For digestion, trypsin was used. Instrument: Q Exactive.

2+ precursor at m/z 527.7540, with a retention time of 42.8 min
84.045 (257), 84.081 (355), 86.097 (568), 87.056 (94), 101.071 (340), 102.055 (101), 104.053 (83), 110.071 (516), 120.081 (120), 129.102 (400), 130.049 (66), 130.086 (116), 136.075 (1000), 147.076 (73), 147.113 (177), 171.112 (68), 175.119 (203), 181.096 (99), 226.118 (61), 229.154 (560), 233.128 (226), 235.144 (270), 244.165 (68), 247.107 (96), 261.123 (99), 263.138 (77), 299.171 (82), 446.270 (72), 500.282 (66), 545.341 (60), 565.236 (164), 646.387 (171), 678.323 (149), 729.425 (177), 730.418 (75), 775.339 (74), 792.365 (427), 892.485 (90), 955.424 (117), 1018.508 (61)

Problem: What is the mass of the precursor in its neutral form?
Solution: 1053.493 Da, from (m/z − 1.00728) × 2.

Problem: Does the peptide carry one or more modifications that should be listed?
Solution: Yes, the following: carbamidomethylation on C5.

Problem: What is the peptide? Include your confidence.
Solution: VYNLC(cam)TER, high

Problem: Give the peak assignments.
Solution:
- y1, 175.119
- y4, 565.236
- y5, 678.323
- y6, 792.365
- y7, 955.424
- b2, 263.138
- y6-17, 775.339
- a2, 235.144
- E-18 immonium, 84.045
- L/I immonium, 86.097
- N immonium, 87.056
- E immonium, 102.055
- Y immonium, 136.075

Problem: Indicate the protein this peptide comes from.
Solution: Phosphatidylinositol 3,4,5-trisphosphate 3-phosphatase and dual-specificity protein phosphatase PTEN (MEDL_31416, A0A8S3SBM2), residues 66 to 73.